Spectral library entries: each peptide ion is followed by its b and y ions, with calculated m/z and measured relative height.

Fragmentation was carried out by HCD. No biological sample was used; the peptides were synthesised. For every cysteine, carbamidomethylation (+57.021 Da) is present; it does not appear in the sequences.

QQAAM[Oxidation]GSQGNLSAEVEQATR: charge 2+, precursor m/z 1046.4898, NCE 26
990.485  100.0 y9,
1274.634  74.0 y12,
604.305  57.0 y5,
1546.746  46.0 y15,
903.453  44.0 y8,
703.373  40.0 y6,
832.416  39.0 y7,
1103.569  35.0 y10,
475.262  32.0 y4,
918.431  30.0 y18^2,
347.204  27.0 y3,
1402.692  27.0 y13,
882.913  24.0 y17^2,
847.394  23.0 y16^2,
1489.724  22.0 y14,
276.167  20.0 y2,
257.124  19.0 b2,
1217.612  19.0 y11,
175.119  16.0 y1,
328.162  15.0 b3,
1693.781  14.0 y16,
399.199  12.0 b4,
546.234  12.0 b5,
818.346  11.0 b8,
982.461  9.0 y19^2,
1102.495  9.0 b11,
690.288  8.0 b7,
1488.675  8.0 b15,
603.255  6.0 b6,
1764.818  6.0 y17,
1835.855  6.0 y18,
875.368  5.0 b9,
989.411  5.0 b10,
1260.564  5.0 b13,
1189.527  4.0 b12,
1389.606  4.0 b14,
773.876  2.0 y15^2,
1617.717  2.0 b16

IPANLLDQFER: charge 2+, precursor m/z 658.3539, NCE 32
601.812  100.0 y10^2,
807.400  64.0 y6,
1105.564  56.0 y9,
1034.526  51.0 y8,
694.315  47.0 y5,
579.289  32.0 y4,
396.224  29.0 b4,
1202.616  25.0 y10,
920.484  24.0 y7,
211.144  21.0 b2,
175.119  12.0 y1,
509.308  11.0 b5,
451.230  7.0 y3,
282.181  6.0 b3,
304.162  3.0 y2,
737.419  3.0 b7

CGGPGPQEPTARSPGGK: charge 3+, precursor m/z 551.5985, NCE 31
689.857  100.0 y14^2,
612.820  61.0 y12^2,
870.479  54.0 y9,
718.368  52.0 y15^2,
275.081  47.0 b3,
641.331  46.0 y13^2,
435.743  36.0 y9^2,
746.879  30.0 y16^2,
218.059  27.0 b2,
999.522  13.0 y10,
429.155  12.0 b5,
358.208  5.0 y4,
500.265  5.0 y10^2,
654.266  5.0 b7,
672.379  5.0 y7,
773.426  5.0 y8,
147.113  4.0 y1,
564.294  4.0 y11^2,
601.342  3.0 y6,
783.309  3.0 b8,
204.134  2.0 y2,
445.241  2.0 y5,
526.208  2.0 b6,
1127.580  2.0 y11,
1281.655  2.0 y13

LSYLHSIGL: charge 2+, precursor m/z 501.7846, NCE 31
132.102  100.0 y1,
889.478  91.0 y8,
201.123  81.0 b2,
802.446  69.0 y7,
189.123  56.0 y2,
871.467  38.0 b8,
526.298  33.0 y5,
701.362  33.0 b6,
814.446  32.0 b7,
614.330  26.0 b5,
364.187  11.0 b3

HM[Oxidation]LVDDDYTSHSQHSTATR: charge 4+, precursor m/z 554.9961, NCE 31
606.789  100.0 y11^2,
842.335  74.0 b7,
535.283  52.0 y5,
556.266  50.0 y10^2,
512.750  49.0 y9^2,
688.321  35.0 y12^2,
448.251  31.0 y4,
887.433  30.0 y8,
860.862  27.0 y15^2,
285.102  24.0 b2,
398.186  21.0 b3,
497.254  20.0 b4,
672.342  20.0 y6,
727.308  18.0 b6,
612.281  17.0 b5,
175.119  16.0 y1,
371.179  16.0 y10^3,
459.216  16.0 y12^3,
444.220  15.0 y8^2,
800.401  14.0 y7,
910.396  14.0 y16^2,
773.317  13.0 b13^2,
347.204  12.0 y3,
1005.398  11.0 b8,
336.675  10.0 y6^2,
404.862  10.0 y11^3,
745.835  10.0 y13^2,
497.559  9.0 y13^3,
561.567  9.0 b14^3,
342.169  8.0 y9^3,
885.363  8.0 b15^2,
553.727  7.0 b9^2,
709.288  7.0 b12^2,
421.671  6.0 b7^2